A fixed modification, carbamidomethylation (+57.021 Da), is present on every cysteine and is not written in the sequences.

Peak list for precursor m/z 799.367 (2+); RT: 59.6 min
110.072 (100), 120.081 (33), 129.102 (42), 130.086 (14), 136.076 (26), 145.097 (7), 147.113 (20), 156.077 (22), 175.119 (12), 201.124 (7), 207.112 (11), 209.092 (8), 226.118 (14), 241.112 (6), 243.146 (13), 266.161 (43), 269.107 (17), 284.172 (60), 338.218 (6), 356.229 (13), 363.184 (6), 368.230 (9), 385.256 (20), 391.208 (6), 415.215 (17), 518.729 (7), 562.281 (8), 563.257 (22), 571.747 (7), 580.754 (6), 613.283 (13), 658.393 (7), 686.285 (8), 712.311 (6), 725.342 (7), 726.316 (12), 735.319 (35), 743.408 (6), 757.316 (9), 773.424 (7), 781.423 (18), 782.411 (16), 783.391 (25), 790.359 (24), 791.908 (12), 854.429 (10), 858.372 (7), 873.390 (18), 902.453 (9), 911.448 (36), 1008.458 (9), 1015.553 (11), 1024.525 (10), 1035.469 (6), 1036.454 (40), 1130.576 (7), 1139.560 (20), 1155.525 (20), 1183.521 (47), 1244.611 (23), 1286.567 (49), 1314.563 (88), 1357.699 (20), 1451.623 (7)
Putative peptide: SFRGDFYYFMHK (near certain)
Elemental formula: C77H100N18O18S
Calculated monoisotopic mass: 1596.7184 Da
Explained intensity: 62%
Neutral mass: 1596.719 Da
Stretches of unproven order: S1-R3, G4-D5, F6-Y7
Identified fragments: 110.07 -> imm H, 120.08 -> imm F, 129.10 -> y1-H2O, 130.09 -> y1-NH3, 136.08 -> imm Y, 147.11 -> y1, 207.11 -> a2, 241.11 -> MH-CO internal, 266.16 -> y2-H2O, 269.11 -> MH internal, 284.17 -> y2, 391.21 -> b3, 415.22 -> y3, 518.73 -> b8^2, 562.28 -> y4, 563.26 -> b5, 725.34 -> y5, 726.32 -> b11^2, 790.36 -> precursor-H2O^2, 873.39 -> b7, 1008.46 -> a8, 1035.47 -> y7, 1036.45 -> b8, 1155.53 -> a9, 1183.52 -> b9, 1286.57 -> a10, 1314.56 -> b10, 1451.62 -> b11
Probably co-isolated: SDQHFAATTNSVDLGAGLSYTDK (3+, m/z 800.04): 613.28 -> y5, 686.29 -> b6, 783.39 -> y7, 854.43 -> y8, 858.37 -> b8, 911.45 -> y9, 1024.53 -> y10, 1139.56 -> y11

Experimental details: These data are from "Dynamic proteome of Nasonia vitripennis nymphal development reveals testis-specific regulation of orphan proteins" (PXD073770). Material from Nasonia vitripennis was analysed. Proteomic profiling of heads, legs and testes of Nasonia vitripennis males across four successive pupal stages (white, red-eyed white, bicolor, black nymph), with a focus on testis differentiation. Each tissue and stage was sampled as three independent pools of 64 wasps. Digest: trypsin. Analysis was carried out on Q Exactive HF.